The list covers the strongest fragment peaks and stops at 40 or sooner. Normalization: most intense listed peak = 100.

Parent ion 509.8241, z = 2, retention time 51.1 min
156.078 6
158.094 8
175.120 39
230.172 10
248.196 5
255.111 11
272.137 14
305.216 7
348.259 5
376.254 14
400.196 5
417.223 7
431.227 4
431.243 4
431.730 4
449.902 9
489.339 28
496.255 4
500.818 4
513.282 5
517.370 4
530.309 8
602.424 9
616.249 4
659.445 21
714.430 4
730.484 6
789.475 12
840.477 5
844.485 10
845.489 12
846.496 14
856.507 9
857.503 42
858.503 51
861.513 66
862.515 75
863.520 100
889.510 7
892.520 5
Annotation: 175.120: y1; 489.339: b2; 659.445: b4; 376.254: b1; 272.137: y2-NH3; 602.424: b3; 530.309: y5; 158.094: y1-NH3; 417.223: y4; 305.216: tag ion; 730.484: b5; 513.282: y5-NH3; 348.259: a1; 400.196: y4-NH3; 500.818: precursor-H2O 2+
Candidate: (+304.21)-AILGANR (near certain)
Elemental formula: C38[13C]7H80N12[15N]2O12
Calculated mass: 1017.6256 Da
Precursor error: +7.9 ppm
Explained intensity: 27%
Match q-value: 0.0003
From protein: PRELI domain containing protein 3A (Prelid3a, Q8VE85)
Residues: 67-73
Species: Mus musculus

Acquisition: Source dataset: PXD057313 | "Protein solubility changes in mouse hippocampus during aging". Sample source (organism): Mus musculus. Sample conditions: run type: fraction series; material: hippocampus; fraction: 1. Cleaved with trypsin. MS/MS on Orbitrap Exploris 480, fragmentation by HCD.